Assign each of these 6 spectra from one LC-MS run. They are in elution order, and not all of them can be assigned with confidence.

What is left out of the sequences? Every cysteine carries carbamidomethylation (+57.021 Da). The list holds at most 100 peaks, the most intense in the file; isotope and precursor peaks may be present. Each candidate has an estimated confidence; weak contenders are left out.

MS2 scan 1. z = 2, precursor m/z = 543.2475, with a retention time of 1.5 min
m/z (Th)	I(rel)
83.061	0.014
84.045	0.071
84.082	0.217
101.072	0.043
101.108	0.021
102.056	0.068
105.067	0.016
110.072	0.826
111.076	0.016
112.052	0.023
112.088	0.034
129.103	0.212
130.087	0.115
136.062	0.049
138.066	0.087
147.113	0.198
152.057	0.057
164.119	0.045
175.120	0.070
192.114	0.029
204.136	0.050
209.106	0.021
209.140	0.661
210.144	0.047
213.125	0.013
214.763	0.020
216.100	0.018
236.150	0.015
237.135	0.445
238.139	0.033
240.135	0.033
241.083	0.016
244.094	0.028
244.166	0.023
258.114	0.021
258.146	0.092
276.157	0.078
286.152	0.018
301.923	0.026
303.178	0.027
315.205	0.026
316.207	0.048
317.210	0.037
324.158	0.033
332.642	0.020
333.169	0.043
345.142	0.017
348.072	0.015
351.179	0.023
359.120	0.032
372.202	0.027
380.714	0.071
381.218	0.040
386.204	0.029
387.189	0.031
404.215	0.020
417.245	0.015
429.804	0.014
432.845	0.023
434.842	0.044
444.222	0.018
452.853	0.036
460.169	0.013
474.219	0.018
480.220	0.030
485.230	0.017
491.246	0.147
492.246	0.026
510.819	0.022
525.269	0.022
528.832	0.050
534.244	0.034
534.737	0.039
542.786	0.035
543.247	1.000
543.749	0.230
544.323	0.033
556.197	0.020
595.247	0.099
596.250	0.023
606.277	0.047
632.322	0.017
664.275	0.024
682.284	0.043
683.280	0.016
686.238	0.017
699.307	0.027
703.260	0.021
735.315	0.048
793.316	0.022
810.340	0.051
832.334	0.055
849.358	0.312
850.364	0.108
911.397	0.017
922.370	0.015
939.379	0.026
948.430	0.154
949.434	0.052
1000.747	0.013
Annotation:
- p 2+, 543.247
- imm(H), 110.072
- a2, 209.140
- b2, 237.135
- y7, 849.358
- p 2+ iso1, 543.749
- imm(K-NH3), 84.082
- y1-H2O, 129.103
- y1, 147.113
- y8, 948.430
- y4, 491.246
- y1-NH3, 130.087
- y7 iso1, 850.364
- b5, 595.247
- y2-H2O, 258.146
- y2, 276.157
- imm(E-H2O), 84.045
- imm(E), 102.056
- y7-NH3, 832.334
- y8 iso1, 949.434
- b7, 810.340
- y6, 735.315
- a2 iso1, 210.144
- y5, 606.277
- b3-H2O, 333.169
- b6, 682.284
- imm(Q), 101.072
- p-NH3 2+, 534.737
- p-H2O 2+, 534.244
- b2 iso1, 238.139
- int. NED, 359.120
- y3-NH3, 387.189
- b4, 480.220
- y3-H2O, 386.204
- int. NE, 244.094
- b8, 939.379
- y4 iso1, 492.246
- b6-H2O, 664.275
- b5 iso1, 596.250
- b3, 351.179
- b7-NH3, 793.316
- imm(K), 101.108
- b6-H2O 2+, 332.642
- y3, 404.215
- y4-NH3, 474.219
- int. SQ, 216.100
- int. SQE, 345.142
- imm(H) iso1, 111.076
- int. EDSQ, 460.169
Assignment: HVNEDSQEK
Assignment confidence: very strong, 99%
Also possible: -
PTMs: none
Theoretical neutral mass: 1084.4785 Da
Stretches of unproven order: none

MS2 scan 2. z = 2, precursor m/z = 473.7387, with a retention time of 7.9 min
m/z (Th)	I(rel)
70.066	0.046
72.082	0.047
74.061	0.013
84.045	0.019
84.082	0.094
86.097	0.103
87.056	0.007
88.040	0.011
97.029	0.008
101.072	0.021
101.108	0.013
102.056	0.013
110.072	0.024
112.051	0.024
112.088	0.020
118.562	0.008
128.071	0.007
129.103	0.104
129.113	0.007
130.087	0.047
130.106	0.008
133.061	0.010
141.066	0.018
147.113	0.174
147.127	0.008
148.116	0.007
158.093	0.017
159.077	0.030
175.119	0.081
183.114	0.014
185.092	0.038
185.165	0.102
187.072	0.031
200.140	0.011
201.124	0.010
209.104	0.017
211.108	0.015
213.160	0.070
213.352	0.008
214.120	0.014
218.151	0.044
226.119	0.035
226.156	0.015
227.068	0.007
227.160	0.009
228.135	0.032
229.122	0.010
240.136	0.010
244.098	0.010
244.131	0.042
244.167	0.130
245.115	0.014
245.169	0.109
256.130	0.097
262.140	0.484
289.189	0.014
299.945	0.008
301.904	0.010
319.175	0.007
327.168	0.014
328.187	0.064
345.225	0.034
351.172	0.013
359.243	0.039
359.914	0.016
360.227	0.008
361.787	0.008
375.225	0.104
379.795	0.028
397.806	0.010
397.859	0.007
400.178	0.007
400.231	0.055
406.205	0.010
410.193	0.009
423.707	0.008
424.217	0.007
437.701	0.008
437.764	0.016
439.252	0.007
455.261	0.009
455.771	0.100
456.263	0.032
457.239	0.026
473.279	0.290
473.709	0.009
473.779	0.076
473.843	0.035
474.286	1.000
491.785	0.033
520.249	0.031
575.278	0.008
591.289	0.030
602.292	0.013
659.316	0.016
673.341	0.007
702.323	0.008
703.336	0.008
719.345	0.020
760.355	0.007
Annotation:
- imm(L/I), 86.097
- y1, 175.119
- b2, 228.135
- y5, 520.249
- y6, 591.289
- imm(Q), 101.072
- y7, 719.345
- imm(R-NH3), 112.088
- imm(Q-NH3), 84.045
- y1-NH3, 158.093
- b2-NH3, 211.108
- y7-H2O 2+, 351.172
- a2, 200.140
- y4, 406.205
- y7-NH3, 702.323
- y3, 319.175
- imm(N), 87.056
- imm(R), 129.113
Assignment: LNQANSSGR
Assignment confidence: strong, 90%
Also possible: -
PTMs: none
Theoretical neutral mass: 945.4628 Da
Stretches of unproven order: L1-N2, S7-G8

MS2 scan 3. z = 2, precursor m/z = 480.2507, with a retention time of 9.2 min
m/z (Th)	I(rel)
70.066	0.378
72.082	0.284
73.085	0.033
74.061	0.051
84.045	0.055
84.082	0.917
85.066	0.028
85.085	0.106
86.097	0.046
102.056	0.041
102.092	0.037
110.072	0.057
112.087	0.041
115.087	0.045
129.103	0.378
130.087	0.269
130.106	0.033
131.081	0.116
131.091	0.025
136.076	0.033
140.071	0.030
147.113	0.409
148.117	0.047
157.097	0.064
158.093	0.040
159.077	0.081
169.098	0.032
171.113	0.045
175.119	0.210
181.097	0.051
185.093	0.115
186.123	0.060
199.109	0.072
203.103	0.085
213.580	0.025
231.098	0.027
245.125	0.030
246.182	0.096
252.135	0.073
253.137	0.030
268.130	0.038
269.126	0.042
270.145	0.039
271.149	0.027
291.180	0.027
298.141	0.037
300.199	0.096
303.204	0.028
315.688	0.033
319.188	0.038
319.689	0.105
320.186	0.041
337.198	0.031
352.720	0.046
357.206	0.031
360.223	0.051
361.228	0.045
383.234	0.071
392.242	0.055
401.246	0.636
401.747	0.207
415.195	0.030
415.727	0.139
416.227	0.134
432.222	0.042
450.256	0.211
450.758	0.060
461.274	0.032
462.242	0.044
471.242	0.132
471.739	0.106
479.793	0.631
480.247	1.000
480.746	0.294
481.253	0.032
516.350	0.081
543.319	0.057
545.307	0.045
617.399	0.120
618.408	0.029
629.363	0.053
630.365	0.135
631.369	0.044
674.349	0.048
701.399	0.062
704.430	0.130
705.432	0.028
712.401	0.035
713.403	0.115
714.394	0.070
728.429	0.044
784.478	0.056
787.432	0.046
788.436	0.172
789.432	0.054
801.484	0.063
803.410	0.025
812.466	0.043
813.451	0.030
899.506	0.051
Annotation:
- y1, 175.119
- y6 2+, 415.727
- y6 2+ iso1, 416.227
- p-H2O 2+, 471.242
- p-H2O 2+ iso1, 471.739
- imm(E-H2O), 84.045
- y5, 674.349
- imm(L/I), 86.097
- y4, 545.307
- b2-NH3, 269.126
- y3, 432.222
- a1, 102.056
- imm(R-NH3), 112.087
- y1-NH3, 158.093
- b3, 415.195
Assignment: EREIQER
Assignment confidence: moderate, 75%
Also possible: ERELQER (very weak, 15%)

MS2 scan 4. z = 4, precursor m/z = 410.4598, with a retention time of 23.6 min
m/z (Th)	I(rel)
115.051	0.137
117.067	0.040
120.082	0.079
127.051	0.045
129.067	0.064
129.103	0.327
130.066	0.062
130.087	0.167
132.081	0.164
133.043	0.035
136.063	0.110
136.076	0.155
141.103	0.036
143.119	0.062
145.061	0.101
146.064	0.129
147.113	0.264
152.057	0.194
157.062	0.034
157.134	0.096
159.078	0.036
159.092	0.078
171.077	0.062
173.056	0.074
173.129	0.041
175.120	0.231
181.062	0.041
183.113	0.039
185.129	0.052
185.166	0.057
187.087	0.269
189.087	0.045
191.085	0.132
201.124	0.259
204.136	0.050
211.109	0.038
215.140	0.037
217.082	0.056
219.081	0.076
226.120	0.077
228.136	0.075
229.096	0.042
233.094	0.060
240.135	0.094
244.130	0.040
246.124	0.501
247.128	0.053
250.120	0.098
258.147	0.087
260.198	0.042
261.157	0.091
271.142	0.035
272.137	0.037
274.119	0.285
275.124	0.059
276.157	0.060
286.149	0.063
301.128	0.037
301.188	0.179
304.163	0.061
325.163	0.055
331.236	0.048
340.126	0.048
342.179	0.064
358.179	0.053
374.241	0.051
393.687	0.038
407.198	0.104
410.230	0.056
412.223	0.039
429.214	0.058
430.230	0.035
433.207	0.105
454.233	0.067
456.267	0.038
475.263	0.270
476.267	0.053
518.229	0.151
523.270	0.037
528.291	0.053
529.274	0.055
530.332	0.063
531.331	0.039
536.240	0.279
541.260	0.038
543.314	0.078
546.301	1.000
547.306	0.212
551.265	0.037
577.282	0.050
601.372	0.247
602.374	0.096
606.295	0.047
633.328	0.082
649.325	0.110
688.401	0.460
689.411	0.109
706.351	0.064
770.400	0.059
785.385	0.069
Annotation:
- y1-H2O, 129.103
- y1, 147.113
- y1-NH3, 130.087
- imm(Y), 136.076
- y10 2+, 649.325
- y2, 261.157
- b2, 228.136
- y7 2+, 454.233
- y11 2+, 706.351
- b3, 342.179
- y6, 770.400
- y3, 374.241
- y2-NH3, 244.130
- b2-NH3, 211.109
- imm(C(cam)), 133.043
Assignment: VQNNLYHHCVINK
Assignment confidence: strong, 90%
Also possible: -
PTMs: only the fixed ones
Theoretical neutral mass: 1637.8096 Da
Stretches of unproven order: V1-Q2, N4-Y6, H8-V10

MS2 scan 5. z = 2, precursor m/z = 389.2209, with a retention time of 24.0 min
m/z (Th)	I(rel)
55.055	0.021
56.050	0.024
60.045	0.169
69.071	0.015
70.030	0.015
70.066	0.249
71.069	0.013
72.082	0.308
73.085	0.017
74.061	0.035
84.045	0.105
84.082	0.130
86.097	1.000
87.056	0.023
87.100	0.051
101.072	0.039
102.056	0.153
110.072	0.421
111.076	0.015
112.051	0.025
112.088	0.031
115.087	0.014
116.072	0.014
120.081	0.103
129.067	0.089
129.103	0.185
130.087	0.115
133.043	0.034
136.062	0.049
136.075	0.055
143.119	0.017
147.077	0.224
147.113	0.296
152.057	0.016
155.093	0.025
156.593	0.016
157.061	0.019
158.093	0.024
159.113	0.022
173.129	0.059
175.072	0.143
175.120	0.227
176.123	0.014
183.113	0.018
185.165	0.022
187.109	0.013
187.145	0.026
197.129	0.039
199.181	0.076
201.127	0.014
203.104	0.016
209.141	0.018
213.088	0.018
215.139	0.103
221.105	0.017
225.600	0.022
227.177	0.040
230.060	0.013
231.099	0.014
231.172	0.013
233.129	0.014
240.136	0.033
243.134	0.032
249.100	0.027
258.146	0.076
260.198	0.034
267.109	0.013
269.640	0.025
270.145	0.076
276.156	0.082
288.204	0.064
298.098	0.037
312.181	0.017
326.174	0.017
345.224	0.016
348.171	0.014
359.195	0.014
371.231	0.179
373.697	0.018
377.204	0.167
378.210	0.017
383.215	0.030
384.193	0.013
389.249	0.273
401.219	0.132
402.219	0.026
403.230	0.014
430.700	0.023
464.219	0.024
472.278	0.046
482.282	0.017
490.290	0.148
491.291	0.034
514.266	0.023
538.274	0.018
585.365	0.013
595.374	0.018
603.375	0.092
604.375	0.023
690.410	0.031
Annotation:
- imm(L/I), 86.097
- y1, 147.113
- a2, 147.077
- y1-H2O, 129.103
- a1, 60.045
- y3, 377.204
- imm(E), 102.056
- y4, 490.290
- b2, 175.072
- imm(K-NH3), 84.082
- y1-NH3, 130.087
- imm(E-H2O), 84.045
- int. LT, 215.139
- y5, 603.375
- y2, 276.156
- b3-H2O, 270.145
- int. LL-CO, 199.181
- y2-H2O, 258.146
- imm(L/I) iso1, 87.100
- y4-H2O, 472.278
- int. LL, 227.177
- int. LT-H2O, 197.129
- imm(T), 74.061
- y4 iso1, 491.291
- y6, 690.410
- int. LT-CO, 187.145
- y5 iso1, 604.375
- b2-H2O, 157.061
- int. TE-H2O, 213.088
- y3 iso1, 378.210
- int. TE-CO, 203.104
- int. TE, 231.099
- y3-H2O, 359.195
- y5-H2O, 585.365
Assignment: SSLLTEK
Assignment confidence: very strong, 99%
Also possible: -
PTMs: none
Theoretical neutral mass: 776.4280 Da
Stretches of unproven order: none

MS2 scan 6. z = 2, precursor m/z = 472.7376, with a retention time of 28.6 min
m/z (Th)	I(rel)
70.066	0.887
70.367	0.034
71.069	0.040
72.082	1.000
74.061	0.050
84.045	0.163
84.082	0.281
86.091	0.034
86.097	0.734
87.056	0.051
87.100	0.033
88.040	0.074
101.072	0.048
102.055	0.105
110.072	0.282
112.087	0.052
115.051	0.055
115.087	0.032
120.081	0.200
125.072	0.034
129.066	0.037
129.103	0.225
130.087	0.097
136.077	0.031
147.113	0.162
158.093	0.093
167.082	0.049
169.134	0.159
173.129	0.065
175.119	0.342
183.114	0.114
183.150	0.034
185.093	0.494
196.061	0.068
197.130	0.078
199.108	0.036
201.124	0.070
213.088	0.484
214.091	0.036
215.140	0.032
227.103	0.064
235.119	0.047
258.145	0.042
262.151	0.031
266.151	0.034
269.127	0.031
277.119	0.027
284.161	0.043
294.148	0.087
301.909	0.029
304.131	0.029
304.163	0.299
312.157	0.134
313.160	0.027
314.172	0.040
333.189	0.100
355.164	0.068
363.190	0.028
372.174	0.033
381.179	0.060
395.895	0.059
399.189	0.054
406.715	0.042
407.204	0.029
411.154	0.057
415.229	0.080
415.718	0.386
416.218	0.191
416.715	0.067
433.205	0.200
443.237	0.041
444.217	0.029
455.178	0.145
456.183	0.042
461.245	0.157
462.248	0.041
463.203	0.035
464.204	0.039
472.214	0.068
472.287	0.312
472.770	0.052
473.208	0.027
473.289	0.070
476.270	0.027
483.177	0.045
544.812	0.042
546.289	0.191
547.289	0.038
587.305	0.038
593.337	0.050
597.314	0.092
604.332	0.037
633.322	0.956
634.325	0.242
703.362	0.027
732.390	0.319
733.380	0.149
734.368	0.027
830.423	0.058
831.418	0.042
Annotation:
- imm(V), 72.082
- y5, 633.322
- imm(P), 70.066
- imm(L/I), 86.097
- a2, 185.093
- b2, 213.088
- y1, 175.119
- y6, 732.390
- y2, 304.163
- y5 iso1, 634.325
- y3, 433.205
- y4, 546.289
- imm(E-H2O), 84.045
- int. PV-CO, 169.134
- b3, 312.157
- int. SI-H2O, 183.114
- imm(E), 102.055
- y1-NH3, 158.093
- b3-H2O, 294.148
- y7 2+, 415.229
- int. PV, 197.130
- a1, 88.040
- int. SI, 201.124
- int. SI-CO, 173.129
- b4-H2O, 381.179
- b4, 399.189
- imm(R-NH3), 112.087
- a3, 284.161
- y7-NH3 2+, 406.715
- imm(P) iso1, 71.069
- y4 iso1, 547.289
- b2 iso1, 214.091
- imm(L/I) iso1, 87.100
- b3 iso1, 313.160
Assignment: DPVSIEER
Assignment confidence: very strong, 99%
Also possible: -
PTMs: none
Theoretical neutral mass: 943.4611 Da
Stretches of unproven order: none

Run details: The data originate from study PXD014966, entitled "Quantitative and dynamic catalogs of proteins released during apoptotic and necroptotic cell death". The biological source of the sample is Homo sapiens. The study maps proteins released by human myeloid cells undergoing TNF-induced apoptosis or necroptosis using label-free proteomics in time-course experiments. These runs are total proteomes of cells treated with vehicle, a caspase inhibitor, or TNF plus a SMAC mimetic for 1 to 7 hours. Conditions of this sample: treatment: vehicle (DMSO); time: 7 h; method: label-free. Peptides were produced with trypsin as the protease. Acquired with HCD fragmentation.